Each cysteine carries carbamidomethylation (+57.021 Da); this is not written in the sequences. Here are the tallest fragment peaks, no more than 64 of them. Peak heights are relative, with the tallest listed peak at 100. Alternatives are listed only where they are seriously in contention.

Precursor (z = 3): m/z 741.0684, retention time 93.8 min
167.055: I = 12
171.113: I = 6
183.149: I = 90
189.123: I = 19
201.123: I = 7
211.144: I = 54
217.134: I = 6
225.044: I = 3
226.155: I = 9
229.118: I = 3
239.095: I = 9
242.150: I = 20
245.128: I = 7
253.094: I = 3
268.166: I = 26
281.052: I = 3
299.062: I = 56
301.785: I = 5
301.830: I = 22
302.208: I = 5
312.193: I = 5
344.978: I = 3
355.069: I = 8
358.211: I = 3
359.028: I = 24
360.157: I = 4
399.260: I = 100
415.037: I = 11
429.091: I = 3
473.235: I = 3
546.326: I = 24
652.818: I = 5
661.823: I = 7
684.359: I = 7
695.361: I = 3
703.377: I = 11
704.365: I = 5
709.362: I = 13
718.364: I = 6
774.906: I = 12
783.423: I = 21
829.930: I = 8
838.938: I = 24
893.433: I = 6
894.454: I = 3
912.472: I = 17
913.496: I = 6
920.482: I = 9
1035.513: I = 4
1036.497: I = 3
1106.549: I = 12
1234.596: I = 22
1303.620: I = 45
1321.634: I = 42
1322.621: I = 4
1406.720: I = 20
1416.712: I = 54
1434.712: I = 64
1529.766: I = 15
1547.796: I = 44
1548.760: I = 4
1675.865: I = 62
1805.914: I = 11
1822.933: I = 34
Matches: {"KPTDELVHDAQSIIQFPIGL": "near certain, 99%"}
Chemical formula: C101H161N25O31
Calculated mass: 2220.1790 Da
Protein match: CAP20 protein (SMACR_08248, A0A8S8ZSI2)
Location: 105-124
Taxon: Sordaria macrospora
Assigned peaks: y4+ 399.260; int PI-CO 183.149; b13+ 1434.712; b15+ 1675.865; b13-H2O+ 1416.712; int PI 211.144; b12-H2O+ 1303.620; b14+ 1547.796; b12+ 1321.634; b16+ 1822.933; int PIG 268.166; y5+ 546.326; b11+ 1234.596; b7+ 783.423; int IQ 242.150; a13+ 1406.720; y2+ 189.123; b13-NH3++ 709.362; b10+ 1106.549; b16-NH3+ 1805.914; b8+ 920.482; b2+ 226.155; b15-NH3++ 829.930; b6+ 684.359; int FP 245.128; int SI 201.123; y2-H2O+ 171.113; int FP-CO 217.134; y3+ 302.208; b12-NH3++ 652.818; b9+ 1035.513; int HD 253.094; int FPI 358.211

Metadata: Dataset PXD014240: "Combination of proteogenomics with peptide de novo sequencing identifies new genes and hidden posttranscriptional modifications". Taxon: Sordaria macrospora. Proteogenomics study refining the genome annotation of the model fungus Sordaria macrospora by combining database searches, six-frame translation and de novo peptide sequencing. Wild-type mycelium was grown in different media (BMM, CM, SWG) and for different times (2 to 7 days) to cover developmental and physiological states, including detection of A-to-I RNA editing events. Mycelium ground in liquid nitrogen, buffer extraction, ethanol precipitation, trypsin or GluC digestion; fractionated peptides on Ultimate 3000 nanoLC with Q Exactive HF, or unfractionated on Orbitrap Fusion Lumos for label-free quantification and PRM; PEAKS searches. The sample: strain: R19027 (wild type); genotype: wild type; genome: PRJNA391581; material: mycelium; time: 7 days; medium: BMM liquid medium; method: trypsin digestion, pH 8. Peptides were produced with trypsin as the protease.